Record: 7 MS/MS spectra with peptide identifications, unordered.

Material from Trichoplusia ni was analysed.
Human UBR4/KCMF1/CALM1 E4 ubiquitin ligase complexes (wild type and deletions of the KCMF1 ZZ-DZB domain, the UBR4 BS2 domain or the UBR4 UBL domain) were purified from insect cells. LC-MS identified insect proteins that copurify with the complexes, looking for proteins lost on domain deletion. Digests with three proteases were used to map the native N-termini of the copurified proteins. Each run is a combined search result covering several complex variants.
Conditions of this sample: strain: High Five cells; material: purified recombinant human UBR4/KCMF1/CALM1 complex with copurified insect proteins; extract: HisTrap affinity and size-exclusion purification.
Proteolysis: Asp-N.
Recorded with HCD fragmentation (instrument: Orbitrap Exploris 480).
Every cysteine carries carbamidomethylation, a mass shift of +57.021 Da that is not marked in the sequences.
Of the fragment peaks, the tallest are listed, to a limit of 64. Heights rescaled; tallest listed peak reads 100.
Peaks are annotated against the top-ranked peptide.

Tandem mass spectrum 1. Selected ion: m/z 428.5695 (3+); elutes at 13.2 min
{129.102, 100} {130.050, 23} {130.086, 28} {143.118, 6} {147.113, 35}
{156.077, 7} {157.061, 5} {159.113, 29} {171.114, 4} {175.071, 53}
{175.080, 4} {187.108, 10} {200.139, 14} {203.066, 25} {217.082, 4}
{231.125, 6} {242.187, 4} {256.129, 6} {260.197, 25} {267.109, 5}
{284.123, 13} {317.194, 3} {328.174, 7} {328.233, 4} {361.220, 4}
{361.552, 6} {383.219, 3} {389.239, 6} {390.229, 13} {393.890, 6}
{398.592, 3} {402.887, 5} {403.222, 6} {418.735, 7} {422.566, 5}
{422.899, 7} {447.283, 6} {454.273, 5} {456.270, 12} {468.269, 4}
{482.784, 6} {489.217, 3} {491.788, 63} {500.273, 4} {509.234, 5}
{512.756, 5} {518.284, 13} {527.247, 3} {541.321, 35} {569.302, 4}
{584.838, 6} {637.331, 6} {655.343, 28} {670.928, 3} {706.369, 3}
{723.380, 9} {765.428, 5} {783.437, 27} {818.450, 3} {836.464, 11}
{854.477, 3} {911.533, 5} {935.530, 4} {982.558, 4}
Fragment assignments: y1 147.113, y2 260.197, y3 389.239, y4 518.284, y5 655.343, y5^2+ 328.174, y6 783.437, y7 911.533, y7^2+ 456.270, y8^2+ 491.788, y9^2+ 541.321, y9^3+ 361.220, y10^2+ 584.838, y10^3+ 390.229, b2 203.066, b9^2+ 512.756, b10^2+ 569.302, y1-18 129.102, y1-17 130.086, y2-18 242.187, y4-18 500.273, y5-18 637.331, y6-18 765.428, y6-18^2+ 383.219, y8-18^2+ 482.784, b3-18 284.123, a2 175.071, precursor-18^3+ 422.566, precursor-17^3+ 422.899, internal VA-28 143.118, internal SV-28 159.113, internal VA 171.114, internal SV 187.108, internal AK 200.139, internal HE 267.109, internal AKK 328.233, internal HEEL 509.234
Proposed sequence: DSVAKKHEELK
Confidence: 99%
Not ruled out: -
Protein's organism: Trichoplusia ni

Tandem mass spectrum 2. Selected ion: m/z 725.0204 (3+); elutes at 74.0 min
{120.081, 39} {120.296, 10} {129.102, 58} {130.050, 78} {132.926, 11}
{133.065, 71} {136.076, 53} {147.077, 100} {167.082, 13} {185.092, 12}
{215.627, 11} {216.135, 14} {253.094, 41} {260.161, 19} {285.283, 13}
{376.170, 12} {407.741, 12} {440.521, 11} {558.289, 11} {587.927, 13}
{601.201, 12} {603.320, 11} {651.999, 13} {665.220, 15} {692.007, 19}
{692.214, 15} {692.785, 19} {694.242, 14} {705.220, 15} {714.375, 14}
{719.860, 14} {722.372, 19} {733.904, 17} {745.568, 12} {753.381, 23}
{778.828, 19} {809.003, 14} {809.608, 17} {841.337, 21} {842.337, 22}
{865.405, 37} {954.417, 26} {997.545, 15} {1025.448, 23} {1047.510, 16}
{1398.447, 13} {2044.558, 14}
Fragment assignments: y1 147.077, y2 260.161, b2 253.094, b7 841.337, b8 954.417, b9 1025.448, b16^2+ 865.405, y1-17 130.050, y14-18^2+ 722.372, imm F 120.081, b7 isotope 842.337
Proposed sequence: DHQTTEEIAFSKGGLDPSIQ
Confidence: 90%
Not ruled out: -
Protein's organism: Trichoplusia ni

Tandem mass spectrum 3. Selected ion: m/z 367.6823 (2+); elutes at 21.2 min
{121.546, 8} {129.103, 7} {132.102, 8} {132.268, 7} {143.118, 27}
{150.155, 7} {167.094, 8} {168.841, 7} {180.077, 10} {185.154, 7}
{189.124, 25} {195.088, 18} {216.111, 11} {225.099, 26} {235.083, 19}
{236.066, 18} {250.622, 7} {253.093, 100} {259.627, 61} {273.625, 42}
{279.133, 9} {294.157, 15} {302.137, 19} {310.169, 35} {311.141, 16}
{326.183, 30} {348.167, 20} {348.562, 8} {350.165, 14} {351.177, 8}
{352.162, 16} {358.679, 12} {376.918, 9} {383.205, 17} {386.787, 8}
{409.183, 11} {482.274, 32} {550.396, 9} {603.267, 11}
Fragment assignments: y1 132.102, y2 189.124, y3 326.183, y4 383.205, y5 482.274, y6^2+ 310.169, b2 253.093, b3 352.162, b4 409.183, b5^2+ 273.625, b6 603.267, b6^2+ 302.137, b2-18 235.083, a2 225.099, precursor-18^2+ 358.679, internal GH-28 167.094, internal GH 195.088, internal HVG 294.157, internal VGHG 351.177
Proposed sequence: DHVGHGL
Confidence: 99%
Not ruled out: -
Protein's organism: Trichoplusia ni

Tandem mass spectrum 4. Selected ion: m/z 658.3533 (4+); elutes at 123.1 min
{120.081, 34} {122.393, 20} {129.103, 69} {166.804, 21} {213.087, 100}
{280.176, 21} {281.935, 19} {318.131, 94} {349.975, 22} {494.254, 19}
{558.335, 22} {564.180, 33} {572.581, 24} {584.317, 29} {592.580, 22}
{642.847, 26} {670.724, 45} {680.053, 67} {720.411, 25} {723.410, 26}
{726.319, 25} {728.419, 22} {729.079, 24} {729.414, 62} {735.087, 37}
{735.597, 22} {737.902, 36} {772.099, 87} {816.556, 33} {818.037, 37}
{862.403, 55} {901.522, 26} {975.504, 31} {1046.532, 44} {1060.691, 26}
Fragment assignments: y3 318.131, y11^2+ 642.847, b6 584.317, b8 862.403, b9 975.504, b10 1046.532, b14^2+ 737.902, b19^3+ 680.053, b20^3+ 729.079, imm F 120.081
Proposed sequence: DVRAAAYDLAKATKLLVTHFQPDS
Confidence: 90%
Not ruled out: -
Protein's organism: Trichoplusia ni

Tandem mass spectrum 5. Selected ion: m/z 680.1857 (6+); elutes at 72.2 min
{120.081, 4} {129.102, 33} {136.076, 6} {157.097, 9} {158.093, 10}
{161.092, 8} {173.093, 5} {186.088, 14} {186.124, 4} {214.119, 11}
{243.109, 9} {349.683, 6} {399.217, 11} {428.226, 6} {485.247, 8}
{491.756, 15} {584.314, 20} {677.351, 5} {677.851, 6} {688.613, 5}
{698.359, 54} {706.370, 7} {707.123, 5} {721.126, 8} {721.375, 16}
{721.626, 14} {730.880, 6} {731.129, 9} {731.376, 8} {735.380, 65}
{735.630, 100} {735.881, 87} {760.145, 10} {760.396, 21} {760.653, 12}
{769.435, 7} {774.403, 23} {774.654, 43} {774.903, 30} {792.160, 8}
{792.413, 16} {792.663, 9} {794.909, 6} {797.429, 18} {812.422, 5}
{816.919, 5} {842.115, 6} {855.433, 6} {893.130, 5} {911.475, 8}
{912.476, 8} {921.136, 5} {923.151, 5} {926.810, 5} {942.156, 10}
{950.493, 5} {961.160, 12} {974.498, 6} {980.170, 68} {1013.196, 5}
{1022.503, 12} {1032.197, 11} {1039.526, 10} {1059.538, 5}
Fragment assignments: y2 161.092, y22^3+ 842.115, y24^3+ 923.151, y25^3+ 942.156, y26^3+ 961.160, y27^3+ 980.170, y28^3+ 1013.196, y29^3+ 1032.197, b4 428.226, b5 485.247, b6 584.314, b7 698.359, b7^2+ 349.683, b8 797.429, b8^2+ 399.217, b9 911.475, b10^2+ 491.756, b11 1039.526, b11-17 1022.503, a8 769.435, precursor-17^6+ 677.351, internal GVG 214.119, internal NAG 243.109, b9 isotope 912.476
Proposed sequence: DRGVGVNVNAGVGGGGWGEEEERKPRPIGTERAWKLTAA
Confidence: 90%
Not ruled out: -
Protein's organism: Trichoplusia ni

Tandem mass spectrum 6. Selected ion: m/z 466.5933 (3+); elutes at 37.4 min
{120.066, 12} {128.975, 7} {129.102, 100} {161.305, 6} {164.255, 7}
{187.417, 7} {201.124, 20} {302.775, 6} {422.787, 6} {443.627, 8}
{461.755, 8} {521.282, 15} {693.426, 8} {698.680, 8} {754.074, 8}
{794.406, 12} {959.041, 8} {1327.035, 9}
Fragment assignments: y1 120.066, y9^2+ 521.282, b8^2+ 461.755, a2 201.124
Proposed sequence: DLKPPEKNDLKT
Confidence: 90%
Not ruled out: -
Protein's organism: Trichoplusia ni

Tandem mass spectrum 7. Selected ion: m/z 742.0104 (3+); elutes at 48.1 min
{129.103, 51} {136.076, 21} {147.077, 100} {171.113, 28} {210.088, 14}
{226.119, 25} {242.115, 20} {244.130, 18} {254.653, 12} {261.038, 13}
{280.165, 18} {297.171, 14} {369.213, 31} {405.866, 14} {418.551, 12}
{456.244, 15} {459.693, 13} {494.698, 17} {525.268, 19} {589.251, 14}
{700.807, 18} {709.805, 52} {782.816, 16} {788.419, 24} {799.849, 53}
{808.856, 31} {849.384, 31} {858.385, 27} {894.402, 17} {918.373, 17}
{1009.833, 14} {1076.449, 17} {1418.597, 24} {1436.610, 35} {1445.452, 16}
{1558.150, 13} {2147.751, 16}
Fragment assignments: y2 147.077, y9 788.419, b2 244.130, b8 918.373, b8^2+ 459.693, b10 1076.449, b11^2+ 589.251, b14 1436.610, b2-18 226.119, b9-17^2+ 494.698, b14-18 1418.597, b14-18^2+ 709.805, b16-18^2+ 808.856, b17-18^2+ 858.385, b18-17^2+ 894.402, internal VA 171.113, internal PTVA 369.213, internal PTVAS 456.244
Proposed sequence: DKNQQCGSSATGTTPTVASSVGA
Confidence: 90%
Not ruled out: -
Protein's organism: Trichoplusia ni